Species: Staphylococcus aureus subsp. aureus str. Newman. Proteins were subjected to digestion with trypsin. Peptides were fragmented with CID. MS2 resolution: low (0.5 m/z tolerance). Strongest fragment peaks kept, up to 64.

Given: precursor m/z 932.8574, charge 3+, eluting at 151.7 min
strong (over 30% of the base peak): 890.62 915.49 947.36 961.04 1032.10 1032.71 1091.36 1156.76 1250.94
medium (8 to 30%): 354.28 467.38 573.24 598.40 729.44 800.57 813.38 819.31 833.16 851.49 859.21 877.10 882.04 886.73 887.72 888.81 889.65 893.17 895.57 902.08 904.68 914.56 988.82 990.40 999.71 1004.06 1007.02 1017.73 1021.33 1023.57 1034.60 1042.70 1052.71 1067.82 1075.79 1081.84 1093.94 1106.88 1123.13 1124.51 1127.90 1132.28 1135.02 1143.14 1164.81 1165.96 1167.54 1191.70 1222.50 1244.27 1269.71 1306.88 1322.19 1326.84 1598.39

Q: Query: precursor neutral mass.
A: The calculation (m/z − 1.00728) × 3 returns 2795.550 Da.

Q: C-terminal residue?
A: Lysine, K.

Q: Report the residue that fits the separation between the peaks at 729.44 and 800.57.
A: With a residue mass of 71.04, alanine (A) matches the gap of 71.13.

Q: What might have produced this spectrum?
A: YSVLTAVGLLPIATAGINIEAMMIGAAK(+8.01) (99%)

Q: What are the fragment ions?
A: {"354.28": "y4", "467.38": "y5", "598.40": "y6", "729.44": "y7", "800.57": "y8", "1042.70": "y10", "1156.76": "y11", "1269.71": "y12", "1326.84": "y13", "890.62": "y18(2+)", "947.36": "y19(2+)", "1032.10": "y21(2+)", "1081.84": "y22(2+)", "904.68": "b9", "1017.73": "b10", "1034.60": "b21(2+)", "1165.96": "b23(2+)", "1222.50": "b24(2+)", "1250.94": "b25(2+)", "833.16": "y17-H2O(2+)", "990.40": "b20-H2O(2+)", "1091.36": "b22-H2O(2+)"}

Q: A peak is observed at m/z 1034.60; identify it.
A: Ion: b21(2+). m/z: 1034.60. Corresponds to the first 21 residues (YSVLTAVGLLPIATAGINIEA), charge 2+.

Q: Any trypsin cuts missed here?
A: Zero.